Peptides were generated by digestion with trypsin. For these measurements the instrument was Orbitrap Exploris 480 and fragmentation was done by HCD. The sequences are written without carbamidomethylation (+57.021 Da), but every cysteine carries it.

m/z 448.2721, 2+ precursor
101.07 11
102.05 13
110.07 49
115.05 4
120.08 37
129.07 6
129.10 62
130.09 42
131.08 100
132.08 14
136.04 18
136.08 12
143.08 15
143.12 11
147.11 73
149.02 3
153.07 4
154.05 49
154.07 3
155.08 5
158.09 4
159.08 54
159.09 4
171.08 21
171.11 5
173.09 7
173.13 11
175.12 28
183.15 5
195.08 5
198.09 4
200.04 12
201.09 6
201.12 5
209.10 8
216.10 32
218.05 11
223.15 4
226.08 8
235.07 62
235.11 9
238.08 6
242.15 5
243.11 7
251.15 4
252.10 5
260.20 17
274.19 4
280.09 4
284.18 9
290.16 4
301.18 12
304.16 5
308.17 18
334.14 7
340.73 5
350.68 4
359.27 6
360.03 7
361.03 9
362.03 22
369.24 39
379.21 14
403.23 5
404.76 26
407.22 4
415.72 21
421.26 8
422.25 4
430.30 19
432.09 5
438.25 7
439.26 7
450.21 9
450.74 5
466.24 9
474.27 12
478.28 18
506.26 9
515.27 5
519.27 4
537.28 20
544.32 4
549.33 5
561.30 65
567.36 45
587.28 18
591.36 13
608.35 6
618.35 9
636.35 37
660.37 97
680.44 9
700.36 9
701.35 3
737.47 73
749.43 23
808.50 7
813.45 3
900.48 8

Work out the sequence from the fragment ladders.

Precursor record: m/z 448.2721 | charge 2+ | neutral mass 894.530 Da.

From the C-terminus, the y series, with water plus one proton (19.018) as its origin:
y1 147.11: +128.09 = K
y2 260.20: +113.09 = L/I
y3 359.27: +99.07 = V
y4 430.30: +71.03 = A
y5 567.36: +137.06 = H
y7 737.47: +170.11 = a gap that may be A + V, or G + L/I (this step gives no order)
y8 808.50: +71.03 = A
MH+ - last y ion: 87.04 = S

Reading the b ions from the N-terminus, with a proton (1.007) as the start:
b2 159.08: +158.07 = a gap that may be A + S, or G + T (this step gives no order)
b3 216.10: +57.02 = G
b5 466.24: +250.14 = a gap that may be H + L/I (this step gives no order)
b6 537.28: +71.04 = A
b7 636.35: +99.07 = V
b8 749.43: +113.08 = L/I
What remains between the final b ion and the whole peptide (MH+, less water)? 128.10 = K

b 216.10 plus y 567.36 differs from the neutral mass plus two protons by 113.08 = L/I

Spectrum assigned to SAGLHAVLK (calc. 894.529 Da). The steps do not tell L from I, so the letters chosen there are not shown by the ladders.

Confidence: very high, 99%
Ion assignments: 101.07: internal AG-28, 110.07: immonium H, 129.07: internal AG, 129.10: y1-18, 130.09: y1-17, 131.08: a2, 143.12: internal GL-28, 147.11: y1, 159.08: b2, 171.11: internal GL, 198.09: b3-18, 209.10: internal HA, 216.10: b3, 223.15: internal LH-28, 242.15: internal AGL, 251.15: internal LH, 260.20: y2, 284.18: y5(2+), 308.17: internal GLH, 340.73: y6(2+), 359.27: y3, 369.24: y7(2+), 379.21: internal AGLH, 404.76: y8(2+), 421.26: internal LHAV, 430.30: y4, 438.25: a5, 439.26: precursor-18(2+), 466.24: b5, 519.27: b6-18, 537.28: b6, 567.36: y5, 608.35: a7, 636.35: b7, 737.47: y7, 749.43: b8, 808.50: y8
Another precursor seems to contribute: SM(ox)VSAVER [z=2] - 175.12: y1, 235.07: b2, 304.16: y2, 334.14: b3, 403.23: y3, 474.27: y4, 561.30: y5, 660.37: y6